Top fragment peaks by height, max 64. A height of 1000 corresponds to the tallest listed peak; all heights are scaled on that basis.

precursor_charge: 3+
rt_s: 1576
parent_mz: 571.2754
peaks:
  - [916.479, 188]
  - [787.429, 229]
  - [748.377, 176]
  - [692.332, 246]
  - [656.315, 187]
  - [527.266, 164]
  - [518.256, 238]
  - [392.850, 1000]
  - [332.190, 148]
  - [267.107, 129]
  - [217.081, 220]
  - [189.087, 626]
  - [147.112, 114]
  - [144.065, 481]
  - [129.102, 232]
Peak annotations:
* 147.112 = y1 +K
* 332.190 = y3 +GQ
* 518.256 = y5 +GE
* 787.429 = y8 +GLV
* 916.479 = y9 +E
* 527.266 = y10(2+) +H
* 656.315 = y12(2+) +EE
* 748.377 = y14(2+) +LA
* 217.081 = b2 +DT
* 129.102 = y1-H2O
* 189.087 = a2
* 267.107 = int(EH)
Suggested sequence: DTLAEEHEGLVGEGQK
Probability correct: 99%
Close rivals: n/a
PTMs: none | Formula: C71H114N20O29 | Calculated mass: 1710.8061 Da | Precursor mass error: -1.0 ppm | Matched intensity: 61% | Bonds covered: 8 of 15 | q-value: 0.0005 | Precursor neutral mass: 1710.804 Da

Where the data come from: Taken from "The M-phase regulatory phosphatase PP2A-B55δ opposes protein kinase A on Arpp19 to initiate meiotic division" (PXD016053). Taxonomy: Xenopus laevis. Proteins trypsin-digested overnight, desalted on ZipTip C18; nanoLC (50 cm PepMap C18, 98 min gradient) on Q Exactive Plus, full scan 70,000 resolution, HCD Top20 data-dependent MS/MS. Protease: trypsin. The instrument was Q Exactive Plus.